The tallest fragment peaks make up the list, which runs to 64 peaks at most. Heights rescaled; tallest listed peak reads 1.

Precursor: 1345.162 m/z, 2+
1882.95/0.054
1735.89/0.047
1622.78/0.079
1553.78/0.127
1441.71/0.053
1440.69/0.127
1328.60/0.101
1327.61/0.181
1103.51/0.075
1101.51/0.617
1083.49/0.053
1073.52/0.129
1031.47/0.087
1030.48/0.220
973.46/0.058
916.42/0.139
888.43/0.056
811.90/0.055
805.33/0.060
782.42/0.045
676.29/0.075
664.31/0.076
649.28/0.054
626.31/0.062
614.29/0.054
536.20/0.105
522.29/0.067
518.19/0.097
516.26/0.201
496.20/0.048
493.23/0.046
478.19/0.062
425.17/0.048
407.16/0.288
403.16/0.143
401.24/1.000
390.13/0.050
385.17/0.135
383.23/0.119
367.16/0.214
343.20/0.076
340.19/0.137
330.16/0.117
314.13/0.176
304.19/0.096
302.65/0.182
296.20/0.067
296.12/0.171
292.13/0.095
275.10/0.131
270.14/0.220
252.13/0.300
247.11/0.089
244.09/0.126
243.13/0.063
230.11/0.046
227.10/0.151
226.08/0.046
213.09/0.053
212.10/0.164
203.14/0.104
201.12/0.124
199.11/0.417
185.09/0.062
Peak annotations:
y2 +AL 203.14
y3 +T 304.19
y4 +P 401.24
y5 +D 516.26
b3 +ASA 230.11
b4 +L 343.20
b9 916.42
b10 +G 973.46
b11 +G 1030.48
b12 +A 1101.51
b14 +PE 1327.61
b14^2 664.31
b15 +I 1440.69
b16 +L 1553.78
b19 +SIE 1882.95
y4-H2O 383.23
y6-H2O 626.31
b3-H2O 212.10
b7-H2O 614.29
b12-H2O 1083.49
b17-H2O 1622.78
b17-H2O^2 811.90
b18-H2O 1735.89
a9 888.43
a12 1073.52
internal DP-CO 185.09
internal PT 199.11
internal LS 201.12
internal DP 213.09
internal PE 227.10
internal EI 243.13
internal QD 244.09
internal PTA-H2O 252.13
internal PTA 270.14
internal YQ 292.13
internal DPT-H2O 296.12
internal DPT 314.13
internal SIE 330.16
internal PEI 340.19
internal DPTA 385.17
internal YQD 407.16
internal SIEY 493.23
internal EYQD 536.20
Best candidate: ASALASMFHGGAPEILSIEYQDPTAL
Posterior probability: 99%
PTMs: none | Molecular formula: C120H185N29O39S | Calculated monoisotopic mass: 2688.3105 Da | Cleavages seen: 14 of 25 | Observed mass: 2688.309 Da | Order taken from the database: A1-A3, A5-H9, P13-E14, S17-E19, Y20-Q21, A25-L26

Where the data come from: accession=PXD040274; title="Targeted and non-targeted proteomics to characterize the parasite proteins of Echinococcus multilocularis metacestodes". The biological material was derived from Echinococcus multilocularis. Sample conditions: material: metacestode vesicle tissue; method: nanoLC C18, Q Exactive, data-dependent label-free. The proteins had been digested by trypsin. Note that fragmentation was by HCD.